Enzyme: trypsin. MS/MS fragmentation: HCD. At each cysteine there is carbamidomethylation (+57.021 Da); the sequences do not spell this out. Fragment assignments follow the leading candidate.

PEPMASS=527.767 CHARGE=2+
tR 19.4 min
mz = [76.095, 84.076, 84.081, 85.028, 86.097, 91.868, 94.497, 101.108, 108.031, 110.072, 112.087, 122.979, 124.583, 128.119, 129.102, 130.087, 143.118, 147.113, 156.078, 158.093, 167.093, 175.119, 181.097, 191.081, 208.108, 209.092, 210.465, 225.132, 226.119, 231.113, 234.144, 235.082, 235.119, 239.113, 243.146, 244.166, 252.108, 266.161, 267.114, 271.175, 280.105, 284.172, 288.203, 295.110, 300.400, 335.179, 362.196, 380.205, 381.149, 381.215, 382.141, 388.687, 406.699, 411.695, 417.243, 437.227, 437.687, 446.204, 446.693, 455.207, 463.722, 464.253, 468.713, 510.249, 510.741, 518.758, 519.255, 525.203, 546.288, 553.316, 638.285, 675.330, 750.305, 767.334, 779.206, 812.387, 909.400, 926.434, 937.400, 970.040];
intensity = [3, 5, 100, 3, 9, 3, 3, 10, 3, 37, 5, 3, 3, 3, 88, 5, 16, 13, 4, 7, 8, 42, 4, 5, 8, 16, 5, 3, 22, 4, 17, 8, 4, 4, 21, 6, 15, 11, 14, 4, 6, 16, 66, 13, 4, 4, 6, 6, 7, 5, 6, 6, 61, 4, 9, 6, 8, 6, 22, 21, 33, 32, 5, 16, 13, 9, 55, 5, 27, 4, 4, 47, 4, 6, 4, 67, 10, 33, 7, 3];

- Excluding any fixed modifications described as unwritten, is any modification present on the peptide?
  No, none to report.

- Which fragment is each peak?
  175.119 y1+ +R | 288.203 y2+ +L | 417.243 y3+ +E | 546.288 y4+ +E | 675.330 y5+ +E | 812.387 y6+ +H | 406.699 y6++ | 926.434 y7+ +N | 463.722 y7++ | 243.146 b2+ +KN | 380.205 b3+ +H | 638.285 b5+ +EE | 767.334 b6+ +E | 158.093 y1-NH3+ | 271.175 y2-NH3+ | 909.400 y7-NH3+ | 455.207 y7-NH3++ | 225.132 b2-H2O+ | 226.119 b2-NH3+ | 362.196 b3-H2O+ | 750.305 b6-NH3+ | 101.108 a1+ | 518.758 p-H2O++ | 519.255 p-NH3++ | 252.108 internal-NH | 381.149 internal-NHE | 84.081 immonium K-NH3 | 86.097 immonium L/I | 110.072 immonium H | 112.087 immonium R-NH3

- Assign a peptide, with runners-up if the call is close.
  KNHEEELR (firm)

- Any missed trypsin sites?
  Missed cleavage count: 1; located after K1.

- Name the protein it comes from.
  Coiled-coil domain-containing protein 39 (LOC103509959, A0A3Q0IUL4, Diaphorina citri), residues 261 to 268.

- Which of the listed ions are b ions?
  b2, b3, b5 and b6.